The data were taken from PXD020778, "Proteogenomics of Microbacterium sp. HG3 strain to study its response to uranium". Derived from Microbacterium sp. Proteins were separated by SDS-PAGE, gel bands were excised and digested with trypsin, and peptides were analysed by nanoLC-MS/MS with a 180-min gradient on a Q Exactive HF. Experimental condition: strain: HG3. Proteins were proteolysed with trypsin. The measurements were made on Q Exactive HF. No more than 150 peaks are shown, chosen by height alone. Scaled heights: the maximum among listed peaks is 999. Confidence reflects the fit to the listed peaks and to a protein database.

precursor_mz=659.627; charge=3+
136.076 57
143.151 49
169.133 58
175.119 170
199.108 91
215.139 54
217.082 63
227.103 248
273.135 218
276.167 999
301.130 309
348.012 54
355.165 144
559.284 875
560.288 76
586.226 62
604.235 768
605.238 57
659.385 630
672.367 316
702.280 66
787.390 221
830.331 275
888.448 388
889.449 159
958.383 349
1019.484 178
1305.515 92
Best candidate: HYTSDPEQMTDLPADTR
Probability: 99%
Formula: C82H125N23O32S
Theoretical neutral mass: 1975.8582 Da
Backbone bonds with an ion: 10 of 16
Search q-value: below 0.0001
Source protein: Probable dual-specificity RNA methyltransferase RlmN (rlmN, A0A4Y4BAH4)
Location: 101-117
Precursor neutral mass: 1975.859 Da
Residues whose order the peaks leave open: H1-Y2, T3-D5, P6-E7, P13-D15
Fragment assignments: 175.119 [y1], 276.167 [y2], 559.284 [y5], 672.367 [y6], 787.390 [y7], 888.448 [y8], 1019.484 [y9], 301.130 [b2], 604.235 [b5], 830.331 [b7], 958.383 [b8], 1305.515 [b11], 586.226 [b5-H2O], 273.135 [a2], 199.108 [internal-PE-CO], 217.082 [internal-TD], 227.103 [internal-PE], 702.280 [internal-PEQMTD], 136.076 [imm. Y], 560.288 [y5 M+1], 605.238 [b5 M+1], 889.449 [y8 M+1]